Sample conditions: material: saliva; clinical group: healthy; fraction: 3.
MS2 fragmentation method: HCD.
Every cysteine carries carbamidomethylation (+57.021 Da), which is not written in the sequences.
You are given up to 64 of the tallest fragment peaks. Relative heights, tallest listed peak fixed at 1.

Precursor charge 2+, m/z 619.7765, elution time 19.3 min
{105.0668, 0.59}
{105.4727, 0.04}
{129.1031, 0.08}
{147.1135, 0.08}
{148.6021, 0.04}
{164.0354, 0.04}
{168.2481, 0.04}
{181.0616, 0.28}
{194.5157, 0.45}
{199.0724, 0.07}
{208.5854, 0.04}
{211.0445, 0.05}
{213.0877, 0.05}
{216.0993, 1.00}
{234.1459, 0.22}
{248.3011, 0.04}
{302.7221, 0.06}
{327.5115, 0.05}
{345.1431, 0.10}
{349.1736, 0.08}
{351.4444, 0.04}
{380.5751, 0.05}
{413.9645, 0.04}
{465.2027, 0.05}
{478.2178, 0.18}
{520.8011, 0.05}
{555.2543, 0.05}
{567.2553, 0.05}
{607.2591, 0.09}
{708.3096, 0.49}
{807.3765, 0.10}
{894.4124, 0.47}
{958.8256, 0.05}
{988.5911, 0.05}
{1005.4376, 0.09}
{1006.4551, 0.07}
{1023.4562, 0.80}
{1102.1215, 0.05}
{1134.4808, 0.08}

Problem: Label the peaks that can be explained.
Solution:
147.1135 y1
234.1459 y2
349.1736 y3
478.2178 y4
607.2591 y5
708.3096 y6
807.3765 y7
894.4124 y8
1023.4562 y9
216.0993 b2
345.1431 b3
129.1031 y1-H2O
1005.4376 y9-H2O
1134.4808 y10-NH3
567.2553 y10-H2O²⁺
199.0724 b2-NH3

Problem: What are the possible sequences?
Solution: SQESVTEQ(deam)DSK - confident

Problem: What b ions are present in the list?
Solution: b2 and b3.